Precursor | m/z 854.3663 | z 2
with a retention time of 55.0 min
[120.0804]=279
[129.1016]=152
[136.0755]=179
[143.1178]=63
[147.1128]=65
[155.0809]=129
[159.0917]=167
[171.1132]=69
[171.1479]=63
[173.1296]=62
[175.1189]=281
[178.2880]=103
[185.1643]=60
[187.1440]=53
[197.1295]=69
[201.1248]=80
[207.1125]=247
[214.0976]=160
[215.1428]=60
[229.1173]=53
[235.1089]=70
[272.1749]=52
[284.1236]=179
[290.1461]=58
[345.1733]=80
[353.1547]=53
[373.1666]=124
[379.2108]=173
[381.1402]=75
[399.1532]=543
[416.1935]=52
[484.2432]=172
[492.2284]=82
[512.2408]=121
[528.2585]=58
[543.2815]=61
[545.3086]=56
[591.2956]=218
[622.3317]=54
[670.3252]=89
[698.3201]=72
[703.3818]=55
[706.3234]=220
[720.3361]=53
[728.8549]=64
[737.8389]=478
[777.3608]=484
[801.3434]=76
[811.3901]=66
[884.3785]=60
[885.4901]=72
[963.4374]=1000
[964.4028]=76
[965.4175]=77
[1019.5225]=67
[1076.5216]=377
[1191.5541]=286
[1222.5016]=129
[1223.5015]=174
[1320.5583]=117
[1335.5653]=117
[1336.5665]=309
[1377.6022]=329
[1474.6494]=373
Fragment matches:
175.1189,y1
379.2108,y3
801.3434,y6
964.4028,y7
1222.5016,y9
1335.5653,y10
373.1666,b2
345.1733,a2
120.0804,imm. F
136.0755,imm. Y
159.0917,imm. W
1223.5015,y9 iso1
What it could be:
1. WWLEEYC[+57.0215]FDGFR 0.99
Modified residues: carbamidomethylation on C7
Mass error: -0.4 ppm
Explained intensity: 19%
Observed mass: 1706.718 Da

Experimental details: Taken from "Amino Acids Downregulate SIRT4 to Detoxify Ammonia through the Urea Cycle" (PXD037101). The sample was sourced from Mus musculus. Sample conditions: material: liver; extract: carbamyl-lysine peptide immunoenrichment. The peptides result from digestion with trypsin. Precursors were fragmented using HCD; instrument: Orbitrap Fusion Lumos.